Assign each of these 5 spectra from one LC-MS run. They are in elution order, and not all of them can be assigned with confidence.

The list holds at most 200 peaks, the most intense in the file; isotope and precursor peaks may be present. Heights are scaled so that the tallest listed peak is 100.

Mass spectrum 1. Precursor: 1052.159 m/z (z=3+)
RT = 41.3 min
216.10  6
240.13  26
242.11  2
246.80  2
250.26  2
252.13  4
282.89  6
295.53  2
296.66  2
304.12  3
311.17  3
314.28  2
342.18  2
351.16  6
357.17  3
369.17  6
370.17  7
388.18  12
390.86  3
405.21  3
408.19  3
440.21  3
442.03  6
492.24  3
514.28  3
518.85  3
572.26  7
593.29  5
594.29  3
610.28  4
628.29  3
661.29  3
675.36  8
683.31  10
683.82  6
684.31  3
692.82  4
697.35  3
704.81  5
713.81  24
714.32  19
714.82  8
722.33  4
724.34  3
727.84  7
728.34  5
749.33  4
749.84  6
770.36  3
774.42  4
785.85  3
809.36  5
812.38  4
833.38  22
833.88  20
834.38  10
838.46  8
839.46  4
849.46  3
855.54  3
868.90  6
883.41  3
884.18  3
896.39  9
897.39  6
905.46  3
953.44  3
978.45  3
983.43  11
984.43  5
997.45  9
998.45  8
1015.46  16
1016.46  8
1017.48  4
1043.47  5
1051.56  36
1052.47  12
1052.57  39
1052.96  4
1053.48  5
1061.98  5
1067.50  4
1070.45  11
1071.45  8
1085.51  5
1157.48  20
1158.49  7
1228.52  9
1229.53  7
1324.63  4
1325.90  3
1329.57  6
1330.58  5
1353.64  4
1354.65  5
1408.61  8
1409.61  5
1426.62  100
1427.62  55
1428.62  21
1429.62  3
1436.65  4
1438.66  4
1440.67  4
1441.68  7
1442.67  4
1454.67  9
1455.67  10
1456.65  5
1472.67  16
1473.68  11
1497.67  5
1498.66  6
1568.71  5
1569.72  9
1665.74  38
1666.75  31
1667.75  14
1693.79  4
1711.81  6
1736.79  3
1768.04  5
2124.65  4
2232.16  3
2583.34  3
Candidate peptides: unidentified

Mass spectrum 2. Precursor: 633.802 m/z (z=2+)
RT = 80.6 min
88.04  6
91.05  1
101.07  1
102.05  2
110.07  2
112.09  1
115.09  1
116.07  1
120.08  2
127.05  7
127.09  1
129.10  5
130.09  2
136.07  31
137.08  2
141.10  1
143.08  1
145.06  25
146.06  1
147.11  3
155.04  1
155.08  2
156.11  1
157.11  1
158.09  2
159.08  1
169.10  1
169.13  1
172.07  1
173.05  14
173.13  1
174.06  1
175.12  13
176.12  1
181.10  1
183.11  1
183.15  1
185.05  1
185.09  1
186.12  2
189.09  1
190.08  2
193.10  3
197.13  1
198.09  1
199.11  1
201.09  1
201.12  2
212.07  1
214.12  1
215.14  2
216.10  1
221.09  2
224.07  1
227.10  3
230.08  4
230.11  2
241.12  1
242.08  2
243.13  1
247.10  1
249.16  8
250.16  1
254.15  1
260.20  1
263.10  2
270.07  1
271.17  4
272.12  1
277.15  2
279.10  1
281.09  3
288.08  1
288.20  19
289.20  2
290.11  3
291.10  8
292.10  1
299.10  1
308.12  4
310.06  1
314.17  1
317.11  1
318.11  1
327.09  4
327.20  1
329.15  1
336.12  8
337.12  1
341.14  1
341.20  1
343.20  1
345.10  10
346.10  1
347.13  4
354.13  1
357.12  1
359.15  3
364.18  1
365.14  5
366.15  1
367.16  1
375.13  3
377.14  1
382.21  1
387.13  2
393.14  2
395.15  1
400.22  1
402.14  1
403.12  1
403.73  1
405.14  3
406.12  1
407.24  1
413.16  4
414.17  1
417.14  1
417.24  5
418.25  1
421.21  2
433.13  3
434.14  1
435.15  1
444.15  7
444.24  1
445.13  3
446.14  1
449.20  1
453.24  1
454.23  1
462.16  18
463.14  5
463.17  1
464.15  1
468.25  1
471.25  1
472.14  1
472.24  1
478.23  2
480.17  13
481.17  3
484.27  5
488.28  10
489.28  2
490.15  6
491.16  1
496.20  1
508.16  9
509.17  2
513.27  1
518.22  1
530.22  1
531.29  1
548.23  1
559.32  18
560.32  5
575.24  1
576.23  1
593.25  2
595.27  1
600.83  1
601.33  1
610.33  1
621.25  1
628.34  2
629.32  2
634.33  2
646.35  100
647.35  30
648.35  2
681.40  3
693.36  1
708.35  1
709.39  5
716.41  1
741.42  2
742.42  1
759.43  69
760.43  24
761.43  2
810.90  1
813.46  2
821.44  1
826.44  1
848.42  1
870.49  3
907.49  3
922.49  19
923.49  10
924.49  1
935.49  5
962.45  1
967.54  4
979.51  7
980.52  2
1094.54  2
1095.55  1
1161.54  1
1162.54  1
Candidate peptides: no peptide assigned

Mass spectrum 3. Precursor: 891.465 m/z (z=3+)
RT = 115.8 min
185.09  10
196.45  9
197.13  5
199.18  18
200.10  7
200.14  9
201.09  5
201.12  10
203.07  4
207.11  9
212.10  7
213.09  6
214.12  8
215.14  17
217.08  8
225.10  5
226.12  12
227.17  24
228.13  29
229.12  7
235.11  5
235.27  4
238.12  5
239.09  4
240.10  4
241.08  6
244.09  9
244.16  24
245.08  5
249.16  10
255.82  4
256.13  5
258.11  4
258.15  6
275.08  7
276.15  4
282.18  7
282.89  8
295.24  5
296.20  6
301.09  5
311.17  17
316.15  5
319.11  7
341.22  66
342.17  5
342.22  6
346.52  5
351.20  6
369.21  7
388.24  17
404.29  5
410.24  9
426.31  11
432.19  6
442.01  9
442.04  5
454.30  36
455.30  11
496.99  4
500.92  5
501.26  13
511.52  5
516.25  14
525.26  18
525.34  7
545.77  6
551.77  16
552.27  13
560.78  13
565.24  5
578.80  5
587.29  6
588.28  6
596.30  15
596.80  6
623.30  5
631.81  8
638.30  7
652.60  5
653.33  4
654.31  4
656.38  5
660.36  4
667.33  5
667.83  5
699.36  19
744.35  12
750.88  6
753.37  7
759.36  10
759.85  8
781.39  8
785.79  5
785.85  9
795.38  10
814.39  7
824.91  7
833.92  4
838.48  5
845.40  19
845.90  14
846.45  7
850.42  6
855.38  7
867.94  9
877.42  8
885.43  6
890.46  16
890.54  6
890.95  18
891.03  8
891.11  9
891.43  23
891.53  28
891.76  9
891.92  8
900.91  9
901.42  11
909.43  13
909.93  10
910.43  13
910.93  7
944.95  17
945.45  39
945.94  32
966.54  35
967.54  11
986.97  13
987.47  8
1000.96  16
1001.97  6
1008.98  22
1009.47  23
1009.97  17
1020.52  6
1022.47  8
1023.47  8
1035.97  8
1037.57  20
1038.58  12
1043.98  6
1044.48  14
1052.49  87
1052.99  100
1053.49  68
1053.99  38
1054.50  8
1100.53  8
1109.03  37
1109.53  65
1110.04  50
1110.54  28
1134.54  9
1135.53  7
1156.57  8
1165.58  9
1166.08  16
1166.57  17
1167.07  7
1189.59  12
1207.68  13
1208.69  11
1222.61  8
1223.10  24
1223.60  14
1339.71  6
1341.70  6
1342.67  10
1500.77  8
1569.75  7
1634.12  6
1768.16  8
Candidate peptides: no confident match

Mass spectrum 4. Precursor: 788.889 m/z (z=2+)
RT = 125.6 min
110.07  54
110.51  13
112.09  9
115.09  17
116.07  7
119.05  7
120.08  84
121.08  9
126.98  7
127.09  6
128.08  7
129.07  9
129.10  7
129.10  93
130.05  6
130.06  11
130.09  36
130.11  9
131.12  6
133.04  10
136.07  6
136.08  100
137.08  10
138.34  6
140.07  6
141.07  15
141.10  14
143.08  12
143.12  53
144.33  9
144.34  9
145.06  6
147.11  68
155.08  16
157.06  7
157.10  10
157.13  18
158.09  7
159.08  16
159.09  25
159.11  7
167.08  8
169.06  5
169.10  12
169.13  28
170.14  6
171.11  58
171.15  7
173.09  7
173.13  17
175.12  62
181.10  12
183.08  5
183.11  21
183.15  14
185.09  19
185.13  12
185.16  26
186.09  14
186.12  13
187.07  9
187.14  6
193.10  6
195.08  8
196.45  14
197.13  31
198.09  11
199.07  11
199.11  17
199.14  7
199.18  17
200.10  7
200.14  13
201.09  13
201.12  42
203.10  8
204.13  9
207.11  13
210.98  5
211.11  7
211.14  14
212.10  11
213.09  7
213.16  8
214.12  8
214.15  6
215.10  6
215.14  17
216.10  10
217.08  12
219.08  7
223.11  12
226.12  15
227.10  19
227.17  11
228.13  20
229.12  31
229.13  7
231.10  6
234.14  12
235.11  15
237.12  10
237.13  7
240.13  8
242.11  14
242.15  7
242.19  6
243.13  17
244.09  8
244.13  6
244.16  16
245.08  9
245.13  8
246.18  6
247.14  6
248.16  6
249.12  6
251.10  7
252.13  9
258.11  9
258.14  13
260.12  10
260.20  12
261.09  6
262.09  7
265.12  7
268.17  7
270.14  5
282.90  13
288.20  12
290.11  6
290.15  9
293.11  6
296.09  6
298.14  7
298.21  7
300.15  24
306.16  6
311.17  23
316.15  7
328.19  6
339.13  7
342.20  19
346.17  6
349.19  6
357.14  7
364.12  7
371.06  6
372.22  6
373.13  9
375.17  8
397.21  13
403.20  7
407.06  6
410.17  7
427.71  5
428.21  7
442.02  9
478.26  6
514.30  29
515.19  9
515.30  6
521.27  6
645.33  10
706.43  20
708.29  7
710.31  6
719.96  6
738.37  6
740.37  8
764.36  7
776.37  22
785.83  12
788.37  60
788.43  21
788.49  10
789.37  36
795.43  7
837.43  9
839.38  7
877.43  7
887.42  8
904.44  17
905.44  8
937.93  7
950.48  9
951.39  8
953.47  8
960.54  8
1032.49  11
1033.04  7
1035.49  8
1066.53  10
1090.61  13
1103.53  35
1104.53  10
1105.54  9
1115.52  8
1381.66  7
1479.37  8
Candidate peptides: none found

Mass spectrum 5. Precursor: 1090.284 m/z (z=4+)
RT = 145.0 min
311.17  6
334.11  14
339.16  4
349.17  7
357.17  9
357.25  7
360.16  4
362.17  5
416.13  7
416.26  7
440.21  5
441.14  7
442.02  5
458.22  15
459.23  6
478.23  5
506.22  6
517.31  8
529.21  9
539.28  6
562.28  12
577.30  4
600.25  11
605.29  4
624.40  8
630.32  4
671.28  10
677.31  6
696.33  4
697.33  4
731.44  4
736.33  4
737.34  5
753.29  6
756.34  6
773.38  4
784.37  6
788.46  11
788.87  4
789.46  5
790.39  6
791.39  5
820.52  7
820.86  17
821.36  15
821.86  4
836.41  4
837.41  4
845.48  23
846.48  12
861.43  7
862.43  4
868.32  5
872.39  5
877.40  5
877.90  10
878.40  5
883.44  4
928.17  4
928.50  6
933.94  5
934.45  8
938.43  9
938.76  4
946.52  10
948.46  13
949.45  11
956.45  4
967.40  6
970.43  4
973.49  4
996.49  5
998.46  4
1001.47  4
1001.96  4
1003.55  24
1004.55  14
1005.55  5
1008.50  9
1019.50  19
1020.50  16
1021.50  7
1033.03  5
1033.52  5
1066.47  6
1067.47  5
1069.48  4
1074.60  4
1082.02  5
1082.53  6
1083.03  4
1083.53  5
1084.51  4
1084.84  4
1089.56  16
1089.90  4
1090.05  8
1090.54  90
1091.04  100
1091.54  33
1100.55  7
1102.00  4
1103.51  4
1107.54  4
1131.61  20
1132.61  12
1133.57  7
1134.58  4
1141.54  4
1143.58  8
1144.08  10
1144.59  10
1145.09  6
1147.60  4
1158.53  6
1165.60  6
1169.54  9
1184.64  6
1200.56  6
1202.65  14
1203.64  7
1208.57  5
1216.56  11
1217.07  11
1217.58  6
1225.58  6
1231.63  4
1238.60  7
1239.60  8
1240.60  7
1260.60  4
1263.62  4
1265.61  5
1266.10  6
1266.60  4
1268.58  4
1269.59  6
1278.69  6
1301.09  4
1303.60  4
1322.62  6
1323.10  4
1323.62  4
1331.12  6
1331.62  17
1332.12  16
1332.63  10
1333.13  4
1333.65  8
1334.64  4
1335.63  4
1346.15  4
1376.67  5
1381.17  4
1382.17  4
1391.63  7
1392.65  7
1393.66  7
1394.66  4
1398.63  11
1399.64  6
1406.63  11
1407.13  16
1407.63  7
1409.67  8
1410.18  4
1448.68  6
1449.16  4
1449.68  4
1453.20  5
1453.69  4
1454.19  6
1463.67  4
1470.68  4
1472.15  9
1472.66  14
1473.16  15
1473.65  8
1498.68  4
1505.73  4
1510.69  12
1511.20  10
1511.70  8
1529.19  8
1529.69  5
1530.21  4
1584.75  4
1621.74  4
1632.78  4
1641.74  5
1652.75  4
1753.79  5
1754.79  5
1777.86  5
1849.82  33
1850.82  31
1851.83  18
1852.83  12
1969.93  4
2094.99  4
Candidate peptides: none found

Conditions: The biological source of the sample is Sparus aurata. Recorded for this sample: material: skin mucus; treatment: hypoxia. The peptides come from proteins digested with trypsin. The instrument used was Q Exactive.